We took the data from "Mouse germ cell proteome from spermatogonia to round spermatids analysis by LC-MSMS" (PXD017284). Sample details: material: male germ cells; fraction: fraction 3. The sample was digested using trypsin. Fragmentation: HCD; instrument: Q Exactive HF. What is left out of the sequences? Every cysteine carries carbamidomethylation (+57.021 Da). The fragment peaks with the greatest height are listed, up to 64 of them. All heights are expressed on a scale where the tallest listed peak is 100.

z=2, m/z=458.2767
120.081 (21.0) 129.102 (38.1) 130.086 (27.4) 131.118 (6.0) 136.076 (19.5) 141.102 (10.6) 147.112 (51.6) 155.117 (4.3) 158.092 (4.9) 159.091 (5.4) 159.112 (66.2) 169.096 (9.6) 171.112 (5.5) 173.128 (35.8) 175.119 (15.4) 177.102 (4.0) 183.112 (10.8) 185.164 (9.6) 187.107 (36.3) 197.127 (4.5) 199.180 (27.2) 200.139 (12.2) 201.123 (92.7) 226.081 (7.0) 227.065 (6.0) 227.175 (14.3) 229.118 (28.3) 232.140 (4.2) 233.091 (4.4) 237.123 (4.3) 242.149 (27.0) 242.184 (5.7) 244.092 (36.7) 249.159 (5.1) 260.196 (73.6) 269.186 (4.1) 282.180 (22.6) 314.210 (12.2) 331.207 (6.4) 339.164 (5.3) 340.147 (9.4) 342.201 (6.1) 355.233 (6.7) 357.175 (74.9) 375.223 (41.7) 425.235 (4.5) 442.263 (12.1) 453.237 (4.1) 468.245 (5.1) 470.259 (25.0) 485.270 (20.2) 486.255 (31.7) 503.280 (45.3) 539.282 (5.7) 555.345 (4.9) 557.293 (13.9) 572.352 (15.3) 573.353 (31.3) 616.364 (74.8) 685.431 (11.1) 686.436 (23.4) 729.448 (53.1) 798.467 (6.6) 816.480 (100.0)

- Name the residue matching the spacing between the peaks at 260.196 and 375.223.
  Gap: 115.027 | Match: aspartate (D) | Residue mass: 115.027

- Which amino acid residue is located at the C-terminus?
  The residue is lysine (K).

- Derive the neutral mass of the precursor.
  Evaluating 2 × (m/z − 1.00728) gives 914.539 Da.

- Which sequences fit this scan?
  {"VSLLQDLK": "high"}

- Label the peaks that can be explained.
  y1-18 129.102, y1-17 130.086, y1 147.112, a2 159.112, b2-18 169.096, internal-SL-28 173.128, internal-SL-18 183.112, b2 187.107, internal-LL-28 199.180, internal-SL 201.123, internal-LL 227.175, internal-DL 229.118, internal-LQ 242.149, y2-18 242.184, internal-QD 244.092, y2 260.196, b3-18 282.180, internal-LLQ 355.233, internal-LQD 357.175, y3 375.223, internal-SLLQ 442.263, internal-LLQD 470.259, y4-18 485.270, y4-17 486.255, y4 503.280, y5 616.364, y6 729.448, y7-18 798.467, y7 816.480

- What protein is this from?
  1-phosphatidylinositol 3-phosphate 5-kinase (Pikfyve, Q9Z1T6), residues 1406 to 1413.

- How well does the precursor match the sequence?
  The calculated m/z is 458.2791, so the error is -5.3 ppm.